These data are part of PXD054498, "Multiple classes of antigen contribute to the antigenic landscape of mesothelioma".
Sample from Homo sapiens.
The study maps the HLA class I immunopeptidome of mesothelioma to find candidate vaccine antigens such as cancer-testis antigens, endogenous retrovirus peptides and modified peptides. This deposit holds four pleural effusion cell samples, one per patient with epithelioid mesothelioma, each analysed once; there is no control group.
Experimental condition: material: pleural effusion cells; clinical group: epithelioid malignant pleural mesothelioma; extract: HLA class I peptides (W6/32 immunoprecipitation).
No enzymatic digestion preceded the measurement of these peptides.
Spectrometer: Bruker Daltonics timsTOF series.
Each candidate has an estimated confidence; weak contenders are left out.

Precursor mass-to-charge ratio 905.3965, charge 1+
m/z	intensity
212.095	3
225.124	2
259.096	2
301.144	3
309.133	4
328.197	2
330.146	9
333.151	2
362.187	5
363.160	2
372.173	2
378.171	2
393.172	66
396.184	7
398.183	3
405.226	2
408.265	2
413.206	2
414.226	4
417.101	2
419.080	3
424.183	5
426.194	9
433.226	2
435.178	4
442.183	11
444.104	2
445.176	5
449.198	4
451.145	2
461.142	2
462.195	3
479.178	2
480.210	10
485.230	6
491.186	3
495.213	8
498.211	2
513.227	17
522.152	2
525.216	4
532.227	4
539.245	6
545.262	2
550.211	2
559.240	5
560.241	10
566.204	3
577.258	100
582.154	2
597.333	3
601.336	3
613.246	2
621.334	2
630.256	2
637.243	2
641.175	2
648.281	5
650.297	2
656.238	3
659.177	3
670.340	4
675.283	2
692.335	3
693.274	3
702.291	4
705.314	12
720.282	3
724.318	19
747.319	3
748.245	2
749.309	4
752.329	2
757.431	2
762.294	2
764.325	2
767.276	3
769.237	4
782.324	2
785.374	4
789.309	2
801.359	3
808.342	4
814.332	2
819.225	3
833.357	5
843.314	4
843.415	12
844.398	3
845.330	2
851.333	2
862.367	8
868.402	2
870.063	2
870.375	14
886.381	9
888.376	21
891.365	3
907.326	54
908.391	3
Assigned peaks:
m/z 393.172: y3
m/z 480.210: y4
m/z 577.258: y5
m/z 648.281: y6
m/z 705.314: y7
m/z 426.194: b5
m/z 513.227: b6
m/z 724.318: b8
m/z 462.195: y4-H2O
m/z 559.240: y5-H2O
m/z 560.241: y5-NH3
m/z 495.213: b6-H2O
m/z 485.230: a6
m/z 888.376: parent-NH3
m/z 396.184: internal PSPN
Leading candidate: AEGAPSPNY (0.99)
Modifications: none | Elemental formula: C39H56N10O15 | Matched intensity: 47% | Cleavages seen: 6 of 8 | Protein: E3 ubiquitin-protein ligase CBL (CBL, P22681) | Neutral mass: 904.389 Da | Residues the ladder does not order: A1-E2, P7-N8